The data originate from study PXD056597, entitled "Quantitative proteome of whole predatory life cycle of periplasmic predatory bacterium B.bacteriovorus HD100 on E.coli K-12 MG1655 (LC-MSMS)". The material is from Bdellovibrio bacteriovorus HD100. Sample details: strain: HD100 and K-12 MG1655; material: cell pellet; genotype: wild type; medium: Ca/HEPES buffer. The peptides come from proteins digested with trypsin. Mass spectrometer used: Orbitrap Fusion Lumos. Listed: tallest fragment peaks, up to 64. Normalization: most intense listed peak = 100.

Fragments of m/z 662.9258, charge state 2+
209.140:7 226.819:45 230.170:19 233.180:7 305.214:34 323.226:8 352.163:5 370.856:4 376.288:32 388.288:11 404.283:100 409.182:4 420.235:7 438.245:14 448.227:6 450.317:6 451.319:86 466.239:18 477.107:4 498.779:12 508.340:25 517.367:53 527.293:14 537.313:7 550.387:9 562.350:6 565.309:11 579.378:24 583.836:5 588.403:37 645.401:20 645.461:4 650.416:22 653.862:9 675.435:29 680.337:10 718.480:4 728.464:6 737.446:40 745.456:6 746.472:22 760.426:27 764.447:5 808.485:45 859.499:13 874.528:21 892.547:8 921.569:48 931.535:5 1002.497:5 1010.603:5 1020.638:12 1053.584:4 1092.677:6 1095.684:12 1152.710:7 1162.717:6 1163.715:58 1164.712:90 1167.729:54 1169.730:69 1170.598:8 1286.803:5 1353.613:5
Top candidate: (+304.21)-VIASAQK(+304.21) - very high
Mods: a TMTpro tag on the N-terminus and a TMTpro tag on K7
Theoretical neutral mass: 1323.8371 Da
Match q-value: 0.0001
Protein: Membrane protein (Bd1578, Q6MMP8)
Protein's organism: Bdellovibrio bacteriovorus
Observed mass: 1323.837 Da
Residues the ladder does not order: none
Annotated peaks:
- y1, 451.319
- y2, 579.378
- y3, 650.416
- y4, 737.446
- y5, 808.485
- y6, 921.569
- b1, 404.283
- b2, 517.367
- b3, 588.403
- b4, 675.435
- b5, 746.472
- b6, 874.528
- y2-NH3, 562.350
- b5-H2O, 728.464
- a1, 376.288
- a5, 718.480
- whole tag, 305.214